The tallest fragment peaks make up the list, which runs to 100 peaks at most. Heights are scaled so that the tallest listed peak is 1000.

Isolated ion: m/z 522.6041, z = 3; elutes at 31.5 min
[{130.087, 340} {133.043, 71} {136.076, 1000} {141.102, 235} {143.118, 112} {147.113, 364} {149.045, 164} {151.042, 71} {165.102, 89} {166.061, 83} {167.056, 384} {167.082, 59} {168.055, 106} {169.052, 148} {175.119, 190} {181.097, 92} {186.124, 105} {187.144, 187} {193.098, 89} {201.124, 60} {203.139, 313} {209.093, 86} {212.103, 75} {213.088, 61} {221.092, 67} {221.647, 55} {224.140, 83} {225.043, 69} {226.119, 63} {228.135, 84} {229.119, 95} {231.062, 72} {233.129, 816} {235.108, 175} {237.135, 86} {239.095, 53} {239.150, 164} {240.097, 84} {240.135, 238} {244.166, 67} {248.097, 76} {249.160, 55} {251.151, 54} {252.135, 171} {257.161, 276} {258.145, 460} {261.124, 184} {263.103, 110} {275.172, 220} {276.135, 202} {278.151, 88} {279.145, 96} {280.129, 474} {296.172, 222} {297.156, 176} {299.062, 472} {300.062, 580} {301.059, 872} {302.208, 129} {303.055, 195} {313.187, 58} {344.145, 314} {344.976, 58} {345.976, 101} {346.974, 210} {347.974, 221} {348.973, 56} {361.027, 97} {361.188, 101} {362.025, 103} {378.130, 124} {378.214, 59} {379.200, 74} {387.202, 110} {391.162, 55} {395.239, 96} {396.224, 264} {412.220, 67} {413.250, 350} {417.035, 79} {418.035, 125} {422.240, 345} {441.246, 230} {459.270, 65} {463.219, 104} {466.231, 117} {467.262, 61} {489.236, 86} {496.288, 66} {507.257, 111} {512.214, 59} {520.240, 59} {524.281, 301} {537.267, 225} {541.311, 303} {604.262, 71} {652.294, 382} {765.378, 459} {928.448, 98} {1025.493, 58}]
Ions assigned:
- y1 +K, 147.11
- y2 +Q, 275.17
- y3 +F, 422.24
- y4 +D, 537.27
- y5 +D, 652.29
- y6 +L, 765.38
- y7 +Y, 928.45
- y8 +P, 1025.49
- b3 +[+57.0215]-QKV, 413.25
- b4 +Q, 541.31
- y1-NH3, 130.09
- y2-H2O, 257.16
- y2-NH3, 258.15
- y4-NH3, 520.24
- b2-H2O, 296.17
- b2-NH3, 297.16
- b3-H2O, 395.24
- b3-NH3, 396.22
- b4-NH3, 524.28
- LDD internal, 344.15
- DDF internal, 378.13
- DFQ internal, 391.16
- PYLD internal, 489.24
- PYLDD internal, 604.26
- imm Y, 136.08
Shortlist: {"[+57.0215]-QKVQPYLDDFQK": "55%", "QK[+57.0215]VQPYLDDFQK": "10%"}
Positional isomers that this scan does not fully resolve.

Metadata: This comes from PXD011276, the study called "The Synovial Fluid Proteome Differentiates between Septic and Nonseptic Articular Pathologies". organism=Equus caballus. Conditions of this sample: material: synovial fluid; health: osteochondrosis; extract: ProteoMiner low-abundance protein enrichment, on-bead tryptic digest. Digestion was done with trypsin. The spectra were recorded on Q Exactive.